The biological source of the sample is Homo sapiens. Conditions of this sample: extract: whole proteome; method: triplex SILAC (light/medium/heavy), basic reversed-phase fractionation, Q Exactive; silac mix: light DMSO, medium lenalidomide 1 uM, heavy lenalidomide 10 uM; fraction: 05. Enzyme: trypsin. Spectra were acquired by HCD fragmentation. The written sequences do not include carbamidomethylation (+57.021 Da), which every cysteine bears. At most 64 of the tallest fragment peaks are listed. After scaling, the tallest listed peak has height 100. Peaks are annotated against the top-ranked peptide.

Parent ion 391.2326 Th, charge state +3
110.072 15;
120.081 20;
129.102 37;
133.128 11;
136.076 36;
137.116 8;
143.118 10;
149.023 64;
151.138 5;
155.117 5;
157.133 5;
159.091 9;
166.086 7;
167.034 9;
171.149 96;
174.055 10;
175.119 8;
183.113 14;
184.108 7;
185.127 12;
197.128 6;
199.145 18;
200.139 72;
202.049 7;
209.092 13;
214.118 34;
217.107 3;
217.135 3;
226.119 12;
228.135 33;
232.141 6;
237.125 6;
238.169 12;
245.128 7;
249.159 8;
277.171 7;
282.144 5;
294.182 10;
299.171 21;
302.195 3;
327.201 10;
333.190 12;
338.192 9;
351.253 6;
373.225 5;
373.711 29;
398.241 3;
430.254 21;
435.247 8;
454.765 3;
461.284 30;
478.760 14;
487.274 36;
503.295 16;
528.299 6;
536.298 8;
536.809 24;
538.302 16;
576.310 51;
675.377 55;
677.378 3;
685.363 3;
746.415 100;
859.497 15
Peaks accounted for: 175.119 y1+ +R, 232.141 y2+ +G, 333.190 y3+ +T, 461.284 y4+ +K, 576.310 y5+ +D, 675.377 y6+ +V, 338.192 y6++, 746.415 y7+ +A, 373.711 y7++, 859.497 y8+ +L, 430.254 y8++, 487.274 y9++ +N, 536.809 y10++ +V, 199.145 b2+ +VV, 478.760 y9-NH3++, 528.299 y10-NH3++, 171.149 a2+, 157.133 internal LA-CO, 185.127 internal LA, 200.139 internal NL-CO, 214.118 internal VN, 228.135 internal NL, 299.171 internal NLA, 327.201 internal VNL, 398.241 internal VNLA
Top hit: VVNLAVDKTGR (99%)
Elemental formula: C50H90N16O16; Monoisotopic mass: 1170.6721 Da; Mass error: +3.3 ppm; Share of listed intensity explained: 62%; Bond coverage: 10 of 10; Protein match: WD repeat-containing protein 3 (WDR3, Q9UNX4); Residues: 282-292; Precursor neutral mass: 1170.676 Da; Order not fixed by the main ion series: none